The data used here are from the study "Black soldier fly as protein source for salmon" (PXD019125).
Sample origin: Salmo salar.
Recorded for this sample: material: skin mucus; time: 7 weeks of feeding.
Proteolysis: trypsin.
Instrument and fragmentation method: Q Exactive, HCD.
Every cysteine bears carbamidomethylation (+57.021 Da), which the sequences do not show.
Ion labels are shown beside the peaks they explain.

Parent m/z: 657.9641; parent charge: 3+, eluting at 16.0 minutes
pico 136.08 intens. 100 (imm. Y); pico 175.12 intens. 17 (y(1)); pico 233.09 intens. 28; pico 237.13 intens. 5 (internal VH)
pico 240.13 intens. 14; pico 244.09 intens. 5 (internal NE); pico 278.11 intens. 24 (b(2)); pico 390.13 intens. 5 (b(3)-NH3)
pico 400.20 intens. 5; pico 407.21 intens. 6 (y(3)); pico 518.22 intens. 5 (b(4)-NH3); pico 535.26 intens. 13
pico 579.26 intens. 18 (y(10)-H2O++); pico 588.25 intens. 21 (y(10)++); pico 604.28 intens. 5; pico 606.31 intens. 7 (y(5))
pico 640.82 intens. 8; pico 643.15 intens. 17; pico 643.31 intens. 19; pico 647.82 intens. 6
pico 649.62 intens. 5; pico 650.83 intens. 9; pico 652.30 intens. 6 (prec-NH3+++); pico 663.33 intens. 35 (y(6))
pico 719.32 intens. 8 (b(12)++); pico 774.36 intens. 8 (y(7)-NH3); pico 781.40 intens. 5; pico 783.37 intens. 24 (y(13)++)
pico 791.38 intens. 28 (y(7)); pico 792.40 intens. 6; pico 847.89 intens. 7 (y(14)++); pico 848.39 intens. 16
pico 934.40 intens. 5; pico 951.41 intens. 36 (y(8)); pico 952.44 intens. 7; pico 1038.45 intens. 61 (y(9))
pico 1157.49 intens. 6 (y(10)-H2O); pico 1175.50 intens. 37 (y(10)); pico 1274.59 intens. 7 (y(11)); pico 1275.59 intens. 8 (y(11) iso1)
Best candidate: YNEKYVHSCQGAQMTR - 99%
Modified residues: only the fixed ones
Chemical formula: C82H126N26O27S2
Mass error: -1.1 ppm
Intensity explained: 74%
Cleavages seen: 12 of 15
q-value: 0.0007
Residues whose order the peaks leave open: Y1-N2, K4-Y5, M14-T15